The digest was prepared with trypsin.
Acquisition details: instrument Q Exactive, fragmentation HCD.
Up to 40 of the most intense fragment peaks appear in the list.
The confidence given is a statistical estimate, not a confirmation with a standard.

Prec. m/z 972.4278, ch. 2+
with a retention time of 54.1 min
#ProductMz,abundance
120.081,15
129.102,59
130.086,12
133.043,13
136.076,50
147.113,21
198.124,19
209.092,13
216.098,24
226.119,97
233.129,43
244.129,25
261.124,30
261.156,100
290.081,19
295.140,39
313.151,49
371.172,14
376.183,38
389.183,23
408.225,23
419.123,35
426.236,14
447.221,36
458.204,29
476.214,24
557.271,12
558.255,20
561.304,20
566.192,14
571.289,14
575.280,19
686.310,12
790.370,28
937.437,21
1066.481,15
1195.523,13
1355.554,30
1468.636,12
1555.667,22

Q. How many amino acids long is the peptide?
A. 16 residues.

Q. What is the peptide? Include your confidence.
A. YPQSIC[Carbamidomethyl]EEFSQQADNK
ID confidence: 99%
Lower-ranked matches: nothing close

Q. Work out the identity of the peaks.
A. 120.081 imm. F, 129.102 y1-H2O, 130.086 y1-NH3, 133.043 imm. C(cam), 136.076 imm. Y, 147.113 y1, 198.124 internal PQ-CO, 216.098 internal QS, 226.119 internal PQ, 233.129 a2, 244.129 y2-NH3, 261.124 b2, 261.156 y2, 290.081 internal C[Carbamidomethyl]E, 295.140 internal PQS-H2O, 313.151 internal PQS, 371.172 b3-H2O, 376.183 y3, 389.183 b3, 419.123 internal C[Carbamidomethyl]EE, 426.236 internal PQSI, 447.221 y4, 458.204 b4-H2O, 476.214 b4, 557.271 y5-H2O, 558.255 y5-NH3, 566.192 internal C[Carbamidomethyl]EEF, 571.289 b5-H2O, 575.280 y5, 686.310 y6-NH3, 790.370 y7, 937.437 y8, 1066.481 y9, 1195.523 y10, 1355.554 y11, 1468.636 y12, 1555.667 y13

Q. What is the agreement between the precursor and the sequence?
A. Calculated m/z: 972.4256; error: +2.2 ppm.

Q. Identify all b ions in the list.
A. b2, b3 and b4.